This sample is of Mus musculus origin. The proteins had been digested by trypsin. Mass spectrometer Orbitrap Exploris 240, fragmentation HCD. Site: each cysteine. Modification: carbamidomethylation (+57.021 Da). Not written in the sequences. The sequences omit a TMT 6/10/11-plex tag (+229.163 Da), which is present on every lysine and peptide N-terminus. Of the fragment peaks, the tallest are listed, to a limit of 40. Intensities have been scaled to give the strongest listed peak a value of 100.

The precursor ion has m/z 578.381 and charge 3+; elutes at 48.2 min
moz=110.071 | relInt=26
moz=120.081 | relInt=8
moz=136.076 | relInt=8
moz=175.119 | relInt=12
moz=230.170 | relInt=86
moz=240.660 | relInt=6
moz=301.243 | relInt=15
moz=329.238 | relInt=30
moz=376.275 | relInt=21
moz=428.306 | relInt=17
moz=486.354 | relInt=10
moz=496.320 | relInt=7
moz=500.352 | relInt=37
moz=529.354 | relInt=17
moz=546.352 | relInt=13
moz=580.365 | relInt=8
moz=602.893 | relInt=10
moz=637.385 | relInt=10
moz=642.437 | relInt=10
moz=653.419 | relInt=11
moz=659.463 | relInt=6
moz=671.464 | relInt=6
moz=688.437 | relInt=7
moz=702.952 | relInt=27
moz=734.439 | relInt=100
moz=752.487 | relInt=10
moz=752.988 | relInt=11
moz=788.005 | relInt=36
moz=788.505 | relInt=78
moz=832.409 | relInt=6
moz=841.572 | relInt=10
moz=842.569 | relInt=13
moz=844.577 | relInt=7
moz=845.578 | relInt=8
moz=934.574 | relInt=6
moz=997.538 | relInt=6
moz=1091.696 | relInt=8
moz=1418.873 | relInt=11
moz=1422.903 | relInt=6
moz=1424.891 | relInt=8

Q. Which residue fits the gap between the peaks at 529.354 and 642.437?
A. Between the peaks lies a gap of 113.083, matching leucine or isoleucine (L/I), for which the residue mass is 113.084.

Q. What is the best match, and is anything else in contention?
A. VVTIKPGGFK [near certain]

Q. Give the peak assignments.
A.
- y1, 376.275
- y3, 580.365
- y4, 637.385
- y5, 734.439
- y6, 1091.696
- y6^2+, 546.352
- y7^2+, 602.893
- y8^2+, 653.419
- y9^2+, 702.952
- b1, 329.238
- b2, 428.306
- b3, 529.354
- b4, 642.437
- b5^2+, 500.352
- a1, 301.243
- internal VTIK, 671.464
- F immonium, 120.081
- tag ion, 230.170

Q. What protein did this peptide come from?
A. Estradiol 17-beta-dehydrogenase 2 (Hsd17b2, P51658), residues 258 to 267.